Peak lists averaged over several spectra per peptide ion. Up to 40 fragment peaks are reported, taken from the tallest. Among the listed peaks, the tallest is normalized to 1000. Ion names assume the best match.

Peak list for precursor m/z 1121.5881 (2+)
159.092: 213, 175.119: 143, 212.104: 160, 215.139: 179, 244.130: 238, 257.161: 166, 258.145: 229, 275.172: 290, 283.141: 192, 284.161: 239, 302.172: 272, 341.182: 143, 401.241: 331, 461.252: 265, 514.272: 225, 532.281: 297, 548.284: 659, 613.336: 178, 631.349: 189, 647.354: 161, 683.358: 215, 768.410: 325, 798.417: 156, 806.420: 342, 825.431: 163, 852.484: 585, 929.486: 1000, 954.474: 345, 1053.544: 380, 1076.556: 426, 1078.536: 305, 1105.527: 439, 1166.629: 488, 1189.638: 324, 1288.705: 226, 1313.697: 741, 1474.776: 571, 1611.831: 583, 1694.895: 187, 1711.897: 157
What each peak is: 275.172 is y2 +QK, 461.252 is y3 +W, 548.284 is y4 +S, 647.354 is y5 +V, 929.486 is y8 +PNA, 1076.556 is y9 +F, 1189.638 is y10 +L, 1288.705 is y11 +V, 1474.776 is y13 +GE, 1611.831 is y14 +H, 806.420 is y14²⁺, 302.172 is b3 +TSL, 401.241 is b4 +V, 532.281 is b5 +M, 631.349 is b6 +V, 768.410 is b7 +H, 825.431 is b8 +G, 954.474 is b9 +E, 1053.544 is b10 +V, 1166.629 is b11 +L, 1313.697 is b12 +F, 798.417 is b15²⁺ +PNA, 1694.895 is b16 +V, 257.161 is y2-H2O, 258.145 is y2-NH3, 284.161 is b3-H2O, 514.272 is b5-H2O, 613.336 is b6-H2O, 212.104 is internal PN, 283.141 is internal PNA, 159.092 is Imm-W
Sequences that fit:
#1 TSLVMVHGEVLFPNAVSWQK - high, 99%
Modifications: none | Elemental formula: C103H160N26O28S | Bonds covered: 14 of 19 | Order not shown by the fragments: T1-L3, P13-A15, Q19-K20

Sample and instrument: Material from Escherichia coli was analysed. Fragmentation | HCD.